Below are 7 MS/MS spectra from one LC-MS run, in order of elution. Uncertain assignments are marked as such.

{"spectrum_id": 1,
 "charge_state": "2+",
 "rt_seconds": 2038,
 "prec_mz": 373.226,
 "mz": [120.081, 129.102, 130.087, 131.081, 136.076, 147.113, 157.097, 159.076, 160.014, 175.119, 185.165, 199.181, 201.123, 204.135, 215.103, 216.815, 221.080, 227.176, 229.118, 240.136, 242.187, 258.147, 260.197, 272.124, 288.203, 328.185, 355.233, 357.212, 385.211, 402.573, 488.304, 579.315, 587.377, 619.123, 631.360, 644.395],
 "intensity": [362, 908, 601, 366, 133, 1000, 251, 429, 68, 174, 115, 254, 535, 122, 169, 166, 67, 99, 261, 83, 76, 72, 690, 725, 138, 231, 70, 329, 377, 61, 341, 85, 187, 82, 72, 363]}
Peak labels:
| m/z | ion |
|---|---|
| 129.102 | y1-H2O |
| 130.087 | y1-NH3 |
| 131.081 | a2 |
| 147.113 | y1 |
| 157.097 | int GV |
| 159.076 | b2 |
| 199.181 | int II-CO |
| 201.123 | int DI-CO |
| 215.103 | int VD |
| 227.176 | int II |
| 229.118 | int DI |
| 240.136 | b3-H2O |
| 242.187 | y2-H2O |
| 258.147 | b3 |
| 260.197 | y2 |
| 272.124 | int GVD |
| 328.185 | int VDI |
| 385.211 | int GVDI |
| 488.304 | y4 |
| 587.377 | y5 |
| 644.395 | y6 |
Proposed peptide: TGVDIIK [about even]; alternatively TGVDLIK [about even]
Leucine and isoleucine cannot be told apart here.

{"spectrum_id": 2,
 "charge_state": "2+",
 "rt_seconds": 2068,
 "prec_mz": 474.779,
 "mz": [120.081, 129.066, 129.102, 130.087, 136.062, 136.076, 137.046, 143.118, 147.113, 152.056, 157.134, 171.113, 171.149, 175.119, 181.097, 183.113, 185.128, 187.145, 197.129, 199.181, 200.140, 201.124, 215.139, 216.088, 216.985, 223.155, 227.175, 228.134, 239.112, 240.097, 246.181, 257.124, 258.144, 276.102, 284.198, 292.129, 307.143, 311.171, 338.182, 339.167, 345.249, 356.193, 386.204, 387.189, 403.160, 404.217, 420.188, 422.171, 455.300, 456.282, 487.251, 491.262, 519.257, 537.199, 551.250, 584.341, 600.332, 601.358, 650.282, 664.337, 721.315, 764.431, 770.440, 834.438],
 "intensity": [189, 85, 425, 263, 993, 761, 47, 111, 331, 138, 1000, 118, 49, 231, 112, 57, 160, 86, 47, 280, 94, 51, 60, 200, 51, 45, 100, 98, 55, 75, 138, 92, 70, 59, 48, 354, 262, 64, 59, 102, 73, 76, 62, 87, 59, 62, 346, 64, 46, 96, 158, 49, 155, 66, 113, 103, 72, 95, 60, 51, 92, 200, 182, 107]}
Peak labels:
| m/z | ion |
|---|---|
| 129.102 | y1-H2O |
| 130.087 | y1-NH3 |
| 136.076 | Y immonium |
| 147.113 | y1 |
| 157.134 | a2 |
| 185.128 | b2 |
| 246.181 | y2 |
| 345.249 | y3 |
| 356.193 | int QQV |
| 420.188 | int YQQ |
| 455.300 | y4-H2O |
| 456.282 | y4-NH3 |
| 519.257 | int YQQV |
| 584.341 | y5-NH3 |
| 764.431 | y6 |
Proposed peptide: AIYQQVVK [highly likely]
Modified residues: none; Protein match: Cell division coordinator CpoB (cpoB, B4ESS6); Stretches of unproven order: A1-I2, Y3-Q5

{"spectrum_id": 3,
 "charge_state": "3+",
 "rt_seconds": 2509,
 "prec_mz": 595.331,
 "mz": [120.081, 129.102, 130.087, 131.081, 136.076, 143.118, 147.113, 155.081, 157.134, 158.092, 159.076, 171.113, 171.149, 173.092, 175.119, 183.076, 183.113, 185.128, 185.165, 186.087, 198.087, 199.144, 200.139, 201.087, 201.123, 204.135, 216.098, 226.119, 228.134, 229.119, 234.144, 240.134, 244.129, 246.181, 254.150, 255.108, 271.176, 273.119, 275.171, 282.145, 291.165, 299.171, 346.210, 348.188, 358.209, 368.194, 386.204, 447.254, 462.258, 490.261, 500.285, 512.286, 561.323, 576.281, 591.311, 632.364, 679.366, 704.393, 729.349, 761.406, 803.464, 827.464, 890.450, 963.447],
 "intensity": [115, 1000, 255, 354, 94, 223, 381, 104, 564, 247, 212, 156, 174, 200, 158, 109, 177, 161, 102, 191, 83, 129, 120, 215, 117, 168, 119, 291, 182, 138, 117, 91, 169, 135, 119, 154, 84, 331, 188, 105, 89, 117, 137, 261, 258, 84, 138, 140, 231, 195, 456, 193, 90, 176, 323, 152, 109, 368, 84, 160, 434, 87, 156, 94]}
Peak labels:
| m/z | ion |
|---|---|
| 129.102 | y1-H2O |
| 130.087 | y1-NH3 |
| 147.113 | y1 |
| 157.134 | a2 |
| 185.128 | b2 |
| 234.144 | y2 |
| 254.150 | b5-H2O^2+ |
| 282.145 | b3-H2O |
| 291.165 | y3 |
| 348.188 | y4 |
| 447.254 | y5 |
Proposed peptide: ALDKPERPM(ox)VAIVGGSK [highly likely]
Modified residues: oxidation on M9; Protein match: Phosphoglycerate kinase (pgk, B4EUH8); Stretches of unproven order: A1-L2, D3-I12
Another precursor seems to contribute: SAGGIVLTGSAAGK, charge 2, m/z 594.83; its peaks: b2 159.076, y2 204.135, b3 216.098, b4 273.119, y3 275.171, y4 346.210, b5 386.204, y6 490.261, y7 591.311, y8 704.393, y9 803.464

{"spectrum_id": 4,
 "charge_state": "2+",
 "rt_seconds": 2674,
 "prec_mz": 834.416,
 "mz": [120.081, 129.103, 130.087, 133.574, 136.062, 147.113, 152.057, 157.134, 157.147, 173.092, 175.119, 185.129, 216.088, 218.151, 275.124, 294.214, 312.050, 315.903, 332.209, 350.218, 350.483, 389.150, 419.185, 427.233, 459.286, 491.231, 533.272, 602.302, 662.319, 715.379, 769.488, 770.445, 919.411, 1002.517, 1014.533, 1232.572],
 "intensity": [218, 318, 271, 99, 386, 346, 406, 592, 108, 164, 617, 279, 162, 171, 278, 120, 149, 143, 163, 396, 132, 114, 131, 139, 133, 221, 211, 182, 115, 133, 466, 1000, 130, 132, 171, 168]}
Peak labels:
| m/z | ion |
|---|---|
| 129.103 | y1-H2O |
| 130.087 | y1-NH3 |
| 147.113 | y1 |
| 332.209 | b3-H2O |
| 350.218 | b3 |
| 602.302 | b5 |
| 715.379 | b6 |
| 1014.533 | b9 |
Proposed peptide: LVHHDIIDAVM(ox)NM(ox)K [highly likely]
Modified residues: oxidation on M11 and oxidation on M13; Protein match: ATP-dependent 6-phosphofructokinase (pfkA, B4F159); Stretches of unproven order: L1-H3, H4-D5, I7-A9, V10-M13

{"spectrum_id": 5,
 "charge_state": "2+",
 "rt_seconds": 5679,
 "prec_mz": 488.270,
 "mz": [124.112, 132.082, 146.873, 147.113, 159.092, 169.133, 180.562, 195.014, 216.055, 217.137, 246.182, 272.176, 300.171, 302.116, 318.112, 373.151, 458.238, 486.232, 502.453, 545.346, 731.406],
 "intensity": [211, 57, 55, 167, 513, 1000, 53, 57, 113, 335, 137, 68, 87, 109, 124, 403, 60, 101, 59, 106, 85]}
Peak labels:
| m/z | ion |
|---|---|
| 147.113 | y1 |
| 159.092 | W immonium |
| 217.137 | a2 |
| 246.182 | y2 |
| 318.112 | int MAD |
| 373.151 | int ADW |
| 486.232 | int ADWL |
| 545.346 | y4 |
| 731.406 | y6 |
Proposed peptide: LMADWLVK [more likely than not]

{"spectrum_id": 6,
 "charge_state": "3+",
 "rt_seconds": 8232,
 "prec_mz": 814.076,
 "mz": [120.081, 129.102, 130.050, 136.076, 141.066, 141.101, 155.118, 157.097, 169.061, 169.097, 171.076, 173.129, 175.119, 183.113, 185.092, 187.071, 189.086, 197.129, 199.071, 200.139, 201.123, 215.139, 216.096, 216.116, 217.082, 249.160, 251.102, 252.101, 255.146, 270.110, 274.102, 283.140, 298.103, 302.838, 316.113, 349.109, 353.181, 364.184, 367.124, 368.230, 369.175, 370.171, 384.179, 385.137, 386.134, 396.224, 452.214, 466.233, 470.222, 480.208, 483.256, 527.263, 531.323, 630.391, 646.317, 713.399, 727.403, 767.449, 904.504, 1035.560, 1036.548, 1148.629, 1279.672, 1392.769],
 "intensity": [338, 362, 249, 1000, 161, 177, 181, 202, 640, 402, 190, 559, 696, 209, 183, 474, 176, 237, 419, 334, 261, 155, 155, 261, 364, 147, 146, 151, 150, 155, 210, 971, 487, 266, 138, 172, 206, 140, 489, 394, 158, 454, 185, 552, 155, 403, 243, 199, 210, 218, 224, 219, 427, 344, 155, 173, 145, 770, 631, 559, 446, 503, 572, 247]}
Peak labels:
| m/z | ion |
|---|---|
| 136.076 | Y immonium |
| 169.061 | b2-H2O |
| 175.119 | y1 |
| 187.071 | b2 |
| 274.102 | int GES |
| 283.140 | int PAN |
| 298.103 | b3-H2O |
| 316.113 | b3 |
| 364.184 | int SLY |
| 370.171 | int SPAN |
| 385.137 | b4-H2O |
| 396.224 | int PANI |
| 527.263 | int PANIM |
| 531.323 | y5 |
| 630.391 | y6 |
| 767.449 | y7 |
| 904.504 | y8 |
| 1148.629 | y10 |
| 1279.672 | y11 |
Proposed peptide: EGESLYSPANIMLMHHVTAALR [almost certain]
Modified residues: none; Protein match: Protein translocase subunit SecA (secA, B4F102); Stretches of unproven order: E1-G2, S4-I11, L13-M14, T18-L21

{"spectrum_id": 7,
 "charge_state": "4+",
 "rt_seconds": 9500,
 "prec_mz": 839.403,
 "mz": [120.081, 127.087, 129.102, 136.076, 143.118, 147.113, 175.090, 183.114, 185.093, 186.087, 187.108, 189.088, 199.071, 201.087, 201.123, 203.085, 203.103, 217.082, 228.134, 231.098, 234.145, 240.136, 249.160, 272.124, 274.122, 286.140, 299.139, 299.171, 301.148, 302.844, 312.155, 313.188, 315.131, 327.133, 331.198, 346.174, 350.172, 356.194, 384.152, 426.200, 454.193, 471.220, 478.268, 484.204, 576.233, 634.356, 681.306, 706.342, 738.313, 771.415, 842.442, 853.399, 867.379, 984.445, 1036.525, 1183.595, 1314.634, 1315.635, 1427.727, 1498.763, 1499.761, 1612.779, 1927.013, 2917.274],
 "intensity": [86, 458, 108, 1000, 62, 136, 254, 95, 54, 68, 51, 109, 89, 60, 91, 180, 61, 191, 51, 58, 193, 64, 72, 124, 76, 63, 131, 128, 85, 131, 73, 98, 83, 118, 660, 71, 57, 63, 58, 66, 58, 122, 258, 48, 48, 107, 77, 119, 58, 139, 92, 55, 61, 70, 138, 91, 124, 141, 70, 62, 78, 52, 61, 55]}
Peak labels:
| m/z | ion |
|---|---|
| 120.081 | F immonium |
| 129.102 | y1-H2O |
| 136.076 | Y immonium |
| 147.113 | y1 |
| 175.090 | a2 |
| 183.114 | int LS-H2O |
| 185.093 | int PS |
| 186.087 | int NA |
| 187.108 | int SV |
| 189.088 | int SE-CO |
| 199.071 | int SE-H2O |
| 201.087 | int AE |
| 201.123 | int LS |
| 203.085 | b2 |
| 217.082 | int SE |
| 228.134 | int IN |
| 234.145 | y2 |
| 272.124 | int VDG |
| 274.122 | b3 |
| 286.140 | int DGI |
| 299.139 | int YY-CO |
| 299.171 | int INA |
| 301.148 | int NSV |
| 313.188 | y3-H2O |
| 315.131 | int AEN |
| 327.133 | int YY |
| 331.198 | y3 |
| 350.172 | int SVY |
| 356.194 | int GINA |
| 426.200 | int VYY |
| 478.268 | y4 |
| 634.356 | y6 |
| 771.415 | y7 |
| 1036.525 | y10 |
| 1183.595 | y11 |
| 1314.634 | y12 |
| 1315.635 | y12 iso1 |
| 1427.727 | y13 |
| 1498.763 | y14 |
| 1499.761 | y14 iso1 |
Proposed peptide: AMAENSVYYLSEVDGINAIMFGHAHGVFPSK [almost certain]
Modified residues: none; Protein match: 2',3'-cyclic-nucleotide 2'-phosphodiesterase/3'-nucleotidase (cpdB, B4F2Y1); Stretches of unproven order: A1-M2, E4-N17, G22-A24, G26-V27

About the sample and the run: The study covers Candida albicans and Proteus mirabilis HI4320. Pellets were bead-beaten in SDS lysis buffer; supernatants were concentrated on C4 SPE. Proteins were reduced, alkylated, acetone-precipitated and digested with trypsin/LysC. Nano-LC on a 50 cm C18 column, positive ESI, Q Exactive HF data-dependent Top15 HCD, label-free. Sample details: strain: HI4320; medium: KBM cell culture medium; treatment: none (unconditioned medium); time: 5 h. The peptides come from proteins digested with trypsin. Recorded on Q Exactive HF.